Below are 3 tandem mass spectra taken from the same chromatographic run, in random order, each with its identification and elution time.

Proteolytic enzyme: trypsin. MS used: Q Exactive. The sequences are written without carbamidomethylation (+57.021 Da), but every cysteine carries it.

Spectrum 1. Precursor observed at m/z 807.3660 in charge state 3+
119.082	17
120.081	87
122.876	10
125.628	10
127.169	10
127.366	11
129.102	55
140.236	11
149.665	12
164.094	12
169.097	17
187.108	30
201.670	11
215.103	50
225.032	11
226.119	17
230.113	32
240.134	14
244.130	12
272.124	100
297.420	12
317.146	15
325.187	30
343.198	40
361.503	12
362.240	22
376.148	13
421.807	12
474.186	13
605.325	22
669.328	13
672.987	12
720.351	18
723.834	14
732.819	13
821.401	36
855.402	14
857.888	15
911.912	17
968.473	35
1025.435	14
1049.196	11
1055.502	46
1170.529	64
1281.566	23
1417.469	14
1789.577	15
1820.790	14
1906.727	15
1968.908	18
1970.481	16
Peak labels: imm F = 120.081; y1-H2O = 129.102; a2 = 187.108; b2 = 215.103; int. TQ = 230.113; a3 = 244.130; b3 = 272.124; int. TQS = 317.146; y3 = 362.240; int. SSSN = 376.148; y5 = 605.325; b7-H2O = 669.328; y6 = 720.351; y7 = 821.401; y8 = 968.473; y9 = 1055.502; y10 = 1170.529; y11-NH3 = 1281.566; y16 = 1820.790
What it could be:
* VDGVTQSSSNFQN[Deamidated]SFTDQDSKK, very strong
RT: 19.8 min

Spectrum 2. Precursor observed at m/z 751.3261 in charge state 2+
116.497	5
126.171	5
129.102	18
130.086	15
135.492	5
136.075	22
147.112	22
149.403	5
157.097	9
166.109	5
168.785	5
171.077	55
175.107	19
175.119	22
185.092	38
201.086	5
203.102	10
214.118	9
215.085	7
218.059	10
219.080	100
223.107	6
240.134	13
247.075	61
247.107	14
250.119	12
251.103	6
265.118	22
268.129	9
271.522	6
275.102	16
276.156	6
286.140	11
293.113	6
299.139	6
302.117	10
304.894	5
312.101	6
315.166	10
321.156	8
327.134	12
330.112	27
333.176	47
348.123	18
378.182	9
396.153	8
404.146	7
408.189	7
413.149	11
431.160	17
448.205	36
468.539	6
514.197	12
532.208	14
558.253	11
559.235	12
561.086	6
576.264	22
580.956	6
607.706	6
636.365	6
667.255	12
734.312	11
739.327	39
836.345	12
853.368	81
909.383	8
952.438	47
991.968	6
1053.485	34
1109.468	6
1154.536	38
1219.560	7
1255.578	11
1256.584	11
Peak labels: y1-H2O = 129.102; y1-NH3 = 130.086; imm Y = 136.075; y1 = 147.112; int. TT-CO = 175.107; int. TT-H2O = 185.092; int. TT = 203.102; int. VN = 214.118; a2 = 219.080; b2 = 247.075; y2 = 276.156; y3-H2O = 315.166; b3-H2O = 330.112; y3 = 333.176; b3 = 348.123; b4-H2O = 431.160; y4 = 448.205; b5-H2O = 532.208; y5-H2O = 558.253; y5-NH3 = 559.235; y5 = 576.264; y6 = 739.327; y7-NH3 = 836.345; y7 = 853.368; y8 = 952.438; y9 = 1053.485; y10 = 1154.536; y11 = 1255.578; y11 isotope = 1256.584
What it could be:
* DMTTTVNYQDGEK, very strong
RT: 16.4 min

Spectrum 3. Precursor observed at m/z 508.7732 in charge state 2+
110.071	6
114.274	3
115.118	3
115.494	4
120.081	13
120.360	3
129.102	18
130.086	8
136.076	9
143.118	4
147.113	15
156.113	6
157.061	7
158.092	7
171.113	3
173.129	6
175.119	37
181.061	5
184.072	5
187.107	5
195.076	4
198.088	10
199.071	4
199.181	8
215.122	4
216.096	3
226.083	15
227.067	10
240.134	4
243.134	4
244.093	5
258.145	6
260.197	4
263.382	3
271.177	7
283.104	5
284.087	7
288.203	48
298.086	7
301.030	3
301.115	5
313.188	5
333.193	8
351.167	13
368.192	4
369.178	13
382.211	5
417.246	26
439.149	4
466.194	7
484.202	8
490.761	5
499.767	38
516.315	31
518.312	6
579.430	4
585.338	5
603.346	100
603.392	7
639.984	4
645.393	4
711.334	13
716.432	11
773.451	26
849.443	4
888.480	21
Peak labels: int. GL-CO = 143.118; y1-NH3 = 158.092; int. GL = 171.113; y1 = 175.119; int. SV = 187.107; a2 = 216.096; b2-H2O = 226.083; b2-NH3 = 227.067; int. GLS-H2O = 240.134; int. EL = 243.134; b2 = 244.093; int. GLS = 258.145; y2-NH3 = 271.177; b3-H2O = 283.104; b3-NH3 = 284.087; y2 = 288.203; b3 = 301.115; y3 = 417.246; b5-NH3 = 484.202; p-H2O++ = 499.767; y4 = 516.315; y5-H2O = 585.338; y5 = 603.346; b7-H2O = 711.334; y6 = 716.432; y7 = 773.451; y8 = 888.480
What it could be:
* QN[Deamidated]GLSVELR, very strong
RT: 23.3 min